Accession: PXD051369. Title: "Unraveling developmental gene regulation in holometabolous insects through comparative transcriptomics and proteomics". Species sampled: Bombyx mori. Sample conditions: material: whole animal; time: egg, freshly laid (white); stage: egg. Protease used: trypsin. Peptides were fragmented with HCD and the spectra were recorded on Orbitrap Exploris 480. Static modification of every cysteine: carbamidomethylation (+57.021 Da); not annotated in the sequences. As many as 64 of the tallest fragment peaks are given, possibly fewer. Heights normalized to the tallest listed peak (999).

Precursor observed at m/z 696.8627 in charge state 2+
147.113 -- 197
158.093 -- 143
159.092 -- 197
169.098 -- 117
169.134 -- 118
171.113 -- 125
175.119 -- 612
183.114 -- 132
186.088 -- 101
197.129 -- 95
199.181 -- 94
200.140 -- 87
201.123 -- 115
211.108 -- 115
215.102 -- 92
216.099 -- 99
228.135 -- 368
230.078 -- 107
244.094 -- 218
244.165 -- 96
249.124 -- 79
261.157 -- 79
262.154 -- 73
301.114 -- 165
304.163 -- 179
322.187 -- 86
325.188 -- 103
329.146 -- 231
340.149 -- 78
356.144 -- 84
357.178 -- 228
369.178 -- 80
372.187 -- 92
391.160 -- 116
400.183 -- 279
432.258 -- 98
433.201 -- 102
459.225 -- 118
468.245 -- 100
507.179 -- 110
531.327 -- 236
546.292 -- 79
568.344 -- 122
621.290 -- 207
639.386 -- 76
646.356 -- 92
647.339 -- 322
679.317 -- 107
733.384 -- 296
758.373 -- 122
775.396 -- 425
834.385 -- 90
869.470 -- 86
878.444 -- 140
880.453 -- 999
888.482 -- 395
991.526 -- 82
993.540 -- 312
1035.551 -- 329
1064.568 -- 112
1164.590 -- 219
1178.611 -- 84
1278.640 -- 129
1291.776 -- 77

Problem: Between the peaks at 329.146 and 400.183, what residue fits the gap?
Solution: gap=71.037; residue=alanine (A); residue mass=71.037

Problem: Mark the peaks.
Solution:
* 158.093 = y1-NH3
* 175.119 = y1
* 215.102 = b2
* 262.154 = y2
* 301.114 = DNA internal
* 329.146 = b3
* 372.187 = a4
* 400.183 = b4
* 432.258 = y4
* 531.327 = y5
* 646.356 = y6
* 733.384 = y7
* 880.453 = y8
* 993.540 = y9
* 1064.568 = y10
* 1178.611 = y11

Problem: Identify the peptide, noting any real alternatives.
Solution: VDNAIFSDVGLSR
Match probability: 99%
Other possibilities: -